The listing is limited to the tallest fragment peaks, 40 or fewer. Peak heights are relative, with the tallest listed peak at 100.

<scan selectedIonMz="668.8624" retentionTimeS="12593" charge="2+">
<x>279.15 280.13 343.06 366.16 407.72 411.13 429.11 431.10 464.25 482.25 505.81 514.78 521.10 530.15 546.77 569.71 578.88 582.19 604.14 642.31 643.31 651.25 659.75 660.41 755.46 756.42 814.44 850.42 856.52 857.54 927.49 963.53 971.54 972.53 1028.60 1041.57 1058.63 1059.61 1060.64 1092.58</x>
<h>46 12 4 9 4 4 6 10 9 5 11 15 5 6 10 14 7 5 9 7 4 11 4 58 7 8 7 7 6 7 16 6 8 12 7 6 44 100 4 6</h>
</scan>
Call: [TMT6plex]-IGIELTDSPY [99%]
PTMs: a TMT 6/10/11-plex tag on the N-terminus; Elemental formula: C58[13C]4H98N11[15N]O20; Calculated mass: 1335.7125 Da; Mass error: -1.7 ppm; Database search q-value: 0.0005; From protein: Phosphoenolpyruvate carboxykinase, cytosolic [GTP] (Pck1, P07379); Taxon: Rattus norvegicus; Residues the ladder does not order: I1-E4, P9-Y10
Annotation: 279.15 = y2, 366.16 = y3, 582.19 = y5, 642.31 = b4, 755.46 = b5, 856.52 = b6, 971.54 = b7, 1058.63 = b8, 1041.57 = b8-NH3, 659.75 = parent-H2O++

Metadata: Species: Rattus norvegicus. Rats were fed a choline-deficient L-amino acid-defined (CDAA) diet with cholesterol to induce NASH or a choline-supplemented (CSAA) control diet, and liver and plasma were profiled by TMT proteomics at 12 weeks to find fibrosis-predictive plasma biomarkers. Healthy and diseased animals were distributed equally across TMT plexes, and the results were integrated with liver RNA-Seq and histology. Digestion: trypsin. For these measurements the instrument was Orbitrap Fusion Lumos and fragmentation was done by CID. The fragment scans are low resolution (about ±0.5 m/z).